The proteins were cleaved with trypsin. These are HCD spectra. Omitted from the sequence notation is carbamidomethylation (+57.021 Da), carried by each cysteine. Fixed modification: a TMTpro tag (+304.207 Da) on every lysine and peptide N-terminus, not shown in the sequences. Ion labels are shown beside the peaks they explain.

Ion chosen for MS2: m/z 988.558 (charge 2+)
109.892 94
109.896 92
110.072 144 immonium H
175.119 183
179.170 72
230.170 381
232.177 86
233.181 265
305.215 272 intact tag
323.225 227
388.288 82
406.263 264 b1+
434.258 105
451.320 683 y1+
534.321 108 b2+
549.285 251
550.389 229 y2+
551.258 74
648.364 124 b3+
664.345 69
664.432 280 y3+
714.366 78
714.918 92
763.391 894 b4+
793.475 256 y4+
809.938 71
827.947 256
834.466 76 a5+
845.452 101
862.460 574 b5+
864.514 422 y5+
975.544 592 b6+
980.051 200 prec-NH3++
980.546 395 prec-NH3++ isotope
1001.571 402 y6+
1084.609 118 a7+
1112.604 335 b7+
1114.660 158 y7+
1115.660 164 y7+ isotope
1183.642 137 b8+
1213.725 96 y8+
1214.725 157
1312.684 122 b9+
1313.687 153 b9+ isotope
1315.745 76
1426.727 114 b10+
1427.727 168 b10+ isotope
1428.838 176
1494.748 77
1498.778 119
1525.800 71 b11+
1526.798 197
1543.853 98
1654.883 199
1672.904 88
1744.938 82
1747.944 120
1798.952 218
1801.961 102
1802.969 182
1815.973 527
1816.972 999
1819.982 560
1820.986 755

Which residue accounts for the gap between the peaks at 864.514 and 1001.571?
A gap of 137.057 fits histidine (H), residue mass 137.059.

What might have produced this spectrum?
TQNDVLHAENVK - secure

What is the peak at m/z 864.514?
The annotation at m/z 864.514 is y5+, which stands for the last 5 residues (AENVK), charge 1+.